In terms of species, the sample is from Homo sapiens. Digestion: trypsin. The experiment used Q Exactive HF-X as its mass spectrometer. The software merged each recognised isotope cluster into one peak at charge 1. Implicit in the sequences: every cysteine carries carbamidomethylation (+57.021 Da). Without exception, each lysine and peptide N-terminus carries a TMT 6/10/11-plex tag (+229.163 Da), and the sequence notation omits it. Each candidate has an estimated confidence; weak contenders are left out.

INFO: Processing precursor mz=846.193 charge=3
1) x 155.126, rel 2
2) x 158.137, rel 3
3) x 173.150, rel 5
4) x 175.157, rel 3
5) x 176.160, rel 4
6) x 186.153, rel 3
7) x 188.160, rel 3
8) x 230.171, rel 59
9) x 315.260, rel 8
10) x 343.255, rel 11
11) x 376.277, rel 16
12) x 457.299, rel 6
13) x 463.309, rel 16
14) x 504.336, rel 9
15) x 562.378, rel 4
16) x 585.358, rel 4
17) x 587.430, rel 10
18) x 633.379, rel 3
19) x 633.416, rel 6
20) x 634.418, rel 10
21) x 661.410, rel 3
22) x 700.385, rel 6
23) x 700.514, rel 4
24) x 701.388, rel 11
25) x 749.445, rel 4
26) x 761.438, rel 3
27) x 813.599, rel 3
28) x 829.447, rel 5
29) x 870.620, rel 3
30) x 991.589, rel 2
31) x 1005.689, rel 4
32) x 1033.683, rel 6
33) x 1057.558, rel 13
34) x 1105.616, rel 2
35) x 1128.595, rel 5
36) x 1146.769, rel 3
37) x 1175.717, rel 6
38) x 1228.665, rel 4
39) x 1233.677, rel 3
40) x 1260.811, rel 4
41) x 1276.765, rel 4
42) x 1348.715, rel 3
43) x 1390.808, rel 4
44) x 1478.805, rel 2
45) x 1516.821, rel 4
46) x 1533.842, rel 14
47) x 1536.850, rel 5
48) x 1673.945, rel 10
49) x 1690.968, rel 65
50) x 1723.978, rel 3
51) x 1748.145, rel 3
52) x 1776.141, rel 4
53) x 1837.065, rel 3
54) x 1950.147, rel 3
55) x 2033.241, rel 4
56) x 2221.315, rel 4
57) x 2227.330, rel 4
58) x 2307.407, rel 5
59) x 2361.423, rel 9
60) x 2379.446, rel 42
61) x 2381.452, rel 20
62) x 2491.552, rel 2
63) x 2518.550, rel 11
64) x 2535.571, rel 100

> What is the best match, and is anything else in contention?
KILGYINTGKQEGAK (very high)

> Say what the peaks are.
  230.171 whole tag
  376.277 y1
  504.336 y3
  587.430 b1
  633.379 y4
  700.514 b2
  761.438 y5
  813.599 b3
  870.620 b4
  1005.689 a5
  1033.683 b5
  1146.769 b6
  1175.717 y7
  1260.811 b7
  1276.765 y8
  1390.808 y9
  1723.978 y12
  1748.145 a10
  1776.141 b10
  1837.065 y13
  1950.147 y14
  2033.241 b12

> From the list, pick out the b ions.
b1, b2, b3, b4, b5, b6, b7, b10 and b12.

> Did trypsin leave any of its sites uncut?
2 left uncut: after K1 and K10.

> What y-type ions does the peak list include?
y1, y3, y4, y5, y7, y8, y9, y12, y13 and y14.

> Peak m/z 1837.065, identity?
At m/z 1837.065: y13, corresponding to the last 13 residues (LGYINTGKQEGAK), charge 1+.